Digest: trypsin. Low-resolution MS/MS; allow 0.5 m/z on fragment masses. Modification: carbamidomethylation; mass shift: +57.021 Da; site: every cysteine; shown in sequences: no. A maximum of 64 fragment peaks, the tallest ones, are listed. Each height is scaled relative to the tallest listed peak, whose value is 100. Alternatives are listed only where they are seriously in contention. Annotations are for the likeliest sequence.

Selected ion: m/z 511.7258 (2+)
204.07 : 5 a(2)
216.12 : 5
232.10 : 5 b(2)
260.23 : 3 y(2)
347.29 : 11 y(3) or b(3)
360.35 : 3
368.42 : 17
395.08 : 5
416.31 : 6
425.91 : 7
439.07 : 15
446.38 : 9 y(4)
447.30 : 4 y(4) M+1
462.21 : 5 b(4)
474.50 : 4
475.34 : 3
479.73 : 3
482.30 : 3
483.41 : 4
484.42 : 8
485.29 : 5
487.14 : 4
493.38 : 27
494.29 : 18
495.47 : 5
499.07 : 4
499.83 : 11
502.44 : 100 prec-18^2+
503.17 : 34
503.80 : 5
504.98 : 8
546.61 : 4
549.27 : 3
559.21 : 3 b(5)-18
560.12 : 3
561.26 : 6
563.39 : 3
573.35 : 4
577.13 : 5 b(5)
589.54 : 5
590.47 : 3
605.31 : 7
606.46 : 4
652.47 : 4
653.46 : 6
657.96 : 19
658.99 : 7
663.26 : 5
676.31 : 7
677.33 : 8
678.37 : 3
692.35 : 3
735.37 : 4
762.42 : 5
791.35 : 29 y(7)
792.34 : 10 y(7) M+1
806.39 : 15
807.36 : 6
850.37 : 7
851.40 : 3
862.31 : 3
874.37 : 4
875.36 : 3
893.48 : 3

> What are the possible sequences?
CADDDVSIK
Confidence: 0.99

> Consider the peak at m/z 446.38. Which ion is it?
The identity of the m/z 446.38 peak is y(4): the last 4 residues (VSIK), charge 1+.